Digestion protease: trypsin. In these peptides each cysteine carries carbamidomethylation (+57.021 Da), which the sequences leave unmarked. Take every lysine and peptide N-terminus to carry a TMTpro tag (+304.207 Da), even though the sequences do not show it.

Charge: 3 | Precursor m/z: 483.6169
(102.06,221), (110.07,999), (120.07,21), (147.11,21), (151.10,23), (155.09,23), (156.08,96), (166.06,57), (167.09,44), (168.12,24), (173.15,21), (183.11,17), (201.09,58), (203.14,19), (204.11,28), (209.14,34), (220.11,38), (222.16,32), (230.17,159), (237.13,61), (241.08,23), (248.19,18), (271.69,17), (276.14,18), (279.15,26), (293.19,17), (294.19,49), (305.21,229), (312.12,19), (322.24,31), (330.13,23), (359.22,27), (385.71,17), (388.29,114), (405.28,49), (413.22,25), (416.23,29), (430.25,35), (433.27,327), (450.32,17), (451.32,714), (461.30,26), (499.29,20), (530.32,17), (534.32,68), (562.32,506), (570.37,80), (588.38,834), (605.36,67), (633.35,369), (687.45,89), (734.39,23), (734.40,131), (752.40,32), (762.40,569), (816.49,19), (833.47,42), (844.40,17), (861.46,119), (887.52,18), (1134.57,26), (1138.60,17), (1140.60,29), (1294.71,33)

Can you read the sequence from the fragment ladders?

Neutral mass 1447.829 Da (precursor m/z 483.6169, 3+).

The y series is read from the C-terminus and starts from water plus a proton (19.018):
y1 451.32: +432.30 = K(+304.21)
y2 588.38: +137.06 = H
y3 687.45: +99.07 = V
y4 816.49: +129.04 = E
y5 887.52: +71.03 = A
Subtracting the last y ion from MH+: 561.32 = tentatively A + W, or E + Q, after taking off the terminal +304.21, order unknown

b series, N-terminal end first, starting from the mass of a proton (1.007):
b1 433.27: +432.26 = Q with the terminal +304.21
b2 562.32: +129.05 = E
b3 633.35: +71.03 = A
b4 762.40: +129.05 = E
b5 861.46: +99.06 = V
Delta mass, final b ion to full peptide (MH+ minus water): 569.37 = tentatively H + K(+304.21), order unknown

Result: QEAEVHK, 1447.828 Da (calculated).

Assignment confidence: firm, 99%
Identified fragments: {"immonium E": 102.06, "immonium H": 110.07, "int(EA)": 201.09, "int(VH-CO)": 209.14, "int(VH)": 237.13, "tag ion": 305.21, "int(EAE-H2O)": 312.12, "int(EAE)": 330.13, "a1+": 405.28, "b1+": 433.27, "y1+": 451.32, "a2+": 534.32, "b2+": 562.32, "y2-H2O+": 570.37, "y2+": 588.38, "a3+": 605.36, "b3+": 633.35, "y3+": 687.45, "a4+": 734.40, "b4+": 762.40, "y4+": 816.49, "a5+": 833.47, "b5+": 861.46, "y5+": 887.52}